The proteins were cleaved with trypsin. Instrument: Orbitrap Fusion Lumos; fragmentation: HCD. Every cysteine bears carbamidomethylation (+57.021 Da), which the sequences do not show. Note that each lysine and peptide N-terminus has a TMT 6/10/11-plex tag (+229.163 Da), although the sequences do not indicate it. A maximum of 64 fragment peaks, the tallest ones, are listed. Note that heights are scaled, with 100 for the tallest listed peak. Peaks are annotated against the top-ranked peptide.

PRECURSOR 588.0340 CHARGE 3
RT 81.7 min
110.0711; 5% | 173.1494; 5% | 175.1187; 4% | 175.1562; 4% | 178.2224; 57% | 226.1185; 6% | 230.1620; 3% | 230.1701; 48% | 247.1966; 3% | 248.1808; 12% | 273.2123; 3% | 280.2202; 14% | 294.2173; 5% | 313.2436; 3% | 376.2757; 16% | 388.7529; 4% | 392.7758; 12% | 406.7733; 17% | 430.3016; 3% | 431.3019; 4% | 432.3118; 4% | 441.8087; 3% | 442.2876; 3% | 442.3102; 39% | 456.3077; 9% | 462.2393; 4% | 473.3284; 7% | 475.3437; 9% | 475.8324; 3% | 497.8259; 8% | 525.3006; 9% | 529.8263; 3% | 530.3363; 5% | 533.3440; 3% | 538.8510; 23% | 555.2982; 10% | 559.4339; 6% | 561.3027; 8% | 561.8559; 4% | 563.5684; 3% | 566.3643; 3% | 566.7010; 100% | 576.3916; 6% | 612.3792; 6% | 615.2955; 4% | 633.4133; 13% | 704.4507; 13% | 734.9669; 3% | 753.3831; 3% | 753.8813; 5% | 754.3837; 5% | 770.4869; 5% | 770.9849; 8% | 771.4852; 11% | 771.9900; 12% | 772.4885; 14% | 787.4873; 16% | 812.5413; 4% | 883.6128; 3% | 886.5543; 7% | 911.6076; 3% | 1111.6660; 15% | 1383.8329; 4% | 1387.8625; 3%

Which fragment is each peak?
376.2757 [y1 +K]; 475.3437 [y2 +V]; 576.3916 [y3 +T]; 633.4133 [y4 +G]; 704.4507 [y5 +A]; 294.2173 [b1 2+ +K]; 812.5413 [b3 +PQ]; 406.7733 [b3 2+]; 911.6076 [b4 +V]; 456.3077 [b4 2+]; 529.8263 [b5 2+ +M[+15.9949]]; 787.4873 [y6-CH4SO]; 886.5543 [y7-CH4SO]; 1111.6660 [b6-H2O]; 559.4339 [a1]; 883.6128 [a4]; 566.7010 [precursor-CH4SO 3+]; 230.1701 [intact tag]

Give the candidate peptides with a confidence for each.
KPQVM[+15.9949]AGTVK (prob. 99%)

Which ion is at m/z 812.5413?
Identity of m/z 812.5413: b3 - the first 3 residues (KPQ), charge 1+.

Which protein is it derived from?
Pescadillo homolog (Pes1, Q9EQ61), residues 504 to 513.

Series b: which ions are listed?
b1, b3, b4 and b5.